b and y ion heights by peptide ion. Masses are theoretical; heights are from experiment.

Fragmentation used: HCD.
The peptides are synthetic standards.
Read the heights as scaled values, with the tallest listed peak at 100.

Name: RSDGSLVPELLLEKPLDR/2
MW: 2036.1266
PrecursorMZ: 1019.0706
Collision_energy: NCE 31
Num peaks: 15
175.119 100 y1
359.167 65 b3
500.283 17 y4
628.378 33 y5
715.373 22 b7
941.469 17 b9
1054.553 7 b10
1096.672 13 y9
1167.637 9 b11
1280.721 7 b12
1322.768 25 y11
1409.763 28 b13
1537.858 13 b14
1678.974 35 y15
1863.022 55 b17

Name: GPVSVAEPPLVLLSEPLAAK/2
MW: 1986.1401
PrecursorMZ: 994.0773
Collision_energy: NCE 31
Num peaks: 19
147.113 3 y1
155.081 12 b2
254.150 12 b3
289.187 2 y3
341.182 15 b4
440.250 10 b5
499.324 16 y5
511.287 10 b6
628.366 4 y6
640.330 17 b7
674.416 31 y13^2+
715.398 9 y7
828.483 8 y8
941.567 10 y9
1250.772 6 y12
1347.825 100 y13
1476.867 16 y14
1547.904 25 y15
1646.973 4 y16

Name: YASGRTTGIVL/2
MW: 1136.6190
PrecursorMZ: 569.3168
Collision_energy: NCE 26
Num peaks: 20
132.102 15 y1
231.170 44 y2
235.108 17 b2
322.140 2 b3
344.254 1 y3
397.693 3 b8^2+
401.276 1 y4
454.235 20 b9^2+
502.324 1 y5
503.769 11 b10^2+
535.262 1 b5
636.310 1 b6
737.358 2 b7
759.472 1 y7
794.379 14 b8
816.494 3 y8
903.526 28 y9
907.463 100 b9
974.563 5 y10
1006.532 21 b10

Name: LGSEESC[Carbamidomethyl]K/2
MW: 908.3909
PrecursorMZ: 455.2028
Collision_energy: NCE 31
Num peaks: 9
147.113 35 y1
171.113 25 b2
258.145 33 b3
307.143 22 y2
394.175 32 y3
523.218 27 y4
652.261 13 y5
739.293 41 y6
796.314 100 y7

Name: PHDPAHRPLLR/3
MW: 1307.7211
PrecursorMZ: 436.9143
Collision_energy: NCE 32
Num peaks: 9
175.119 19 y1
235.119 16 b2
350.146 4 b3
396.254 2 y6^2+
431.772 1 y7^2+
480.299 100 y8^2+
498.340 7 y4
537.812 14 y9^2+
606.341 13 y10^2+

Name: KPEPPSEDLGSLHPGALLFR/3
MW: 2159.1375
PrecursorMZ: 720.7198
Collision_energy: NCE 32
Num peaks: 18
175.119 17 y1
226.155 10 b2
355.198 13 b3
383.193 5 b7^2+
387.237 13 y7^2+
455.767 10 y8^2+
619.393 5 y5
640.877 7 y12^2+
676.414 8 y6
694.346 10 b13^2+
765.378 5 b7
773.467 100 y7
854.954 9 y16^2+
880.405 8 b8
903.481 43 y17^2+
910.526 16 y8
1016.529 6 y19^2+
1250.626 15 b12

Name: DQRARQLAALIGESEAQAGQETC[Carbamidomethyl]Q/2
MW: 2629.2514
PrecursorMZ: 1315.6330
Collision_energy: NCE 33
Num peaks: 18
147.076 33 y1
307.107 100 y2
400.194 24 b3
408.155 41 y3
471.231 6 b4
537.197 9 y4
627.332 11 b5
665.256 4 y5
711.894 10 b13^2+
722.277 10 y6
755.391 5 b6
793.315 18 y7
819.932 18 b15^2+
855.450 5 b16^2+
868.475 6 b7
919.479 4 b17^2+
1112.059 4 b21^2+
1258.120 6 y23^2+

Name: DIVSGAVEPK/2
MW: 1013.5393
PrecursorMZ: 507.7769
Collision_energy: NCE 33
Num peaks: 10
147.113 100 y1
229.118 81 b2
244.166 60 y2
328.187 10 b3
373.208 5 y3
472.277 5 y4
543.277 9 b6
600.335 28 y6
687.367 75 y7
786.436 63 y8

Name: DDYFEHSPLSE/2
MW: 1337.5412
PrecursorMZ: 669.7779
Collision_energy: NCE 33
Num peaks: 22
148.060 64 y1
231.061 18 b2
235.092 100 y2
348.177 1 y3
394.124 14 b3
445.229 11 y4
447.667 1 b7^2+
496.193 2 b8^2+
532.261 4 y5
541.193 3 b4
552.735 1 b9^2+
596.251 1 b10^2+
669.320 4 y6
670.235 3 b5
798.363 3 y7
807.294 15 b6
894.326 32 b7
945.431 5 y8
991.379 6 b8
1104.463 11 b9
1108.495 1 y9
1191.495 1 b10

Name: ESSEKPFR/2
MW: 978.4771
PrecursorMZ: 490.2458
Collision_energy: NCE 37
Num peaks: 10
175.119 63 y1
217.082 7 b2
322.187 7 y2
382.208 14 y6^2+
419.240 100 y3
425.725 16 y7^2+
547.335 29 y4
676.378 15 y5
763.410 21 y6
850.442 14 y7